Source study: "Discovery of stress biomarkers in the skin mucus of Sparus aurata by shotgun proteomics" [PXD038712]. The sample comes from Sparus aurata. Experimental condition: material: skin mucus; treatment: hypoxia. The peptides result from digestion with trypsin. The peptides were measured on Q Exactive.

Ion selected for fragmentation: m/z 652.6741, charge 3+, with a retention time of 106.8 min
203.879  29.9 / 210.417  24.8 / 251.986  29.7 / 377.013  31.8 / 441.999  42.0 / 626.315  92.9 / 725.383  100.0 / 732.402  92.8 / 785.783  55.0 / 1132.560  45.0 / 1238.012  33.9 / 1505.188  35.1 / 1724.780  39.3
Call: FRSILDLDDGVVSQTYK, 90%
Elemental formula: C87H138N22O29 | Cleavages seen: 4 of 16 | Protein's organism: Sparus aurata | Measured neutral mass: 1955.000 Da | Order not fixed by the main ion series: F1-D6, L7-G10, S13-K17
Fragment assignments:
mz,ion
725.383,y_6
626.315,y_5
732.402,b_6
1132.560,b_10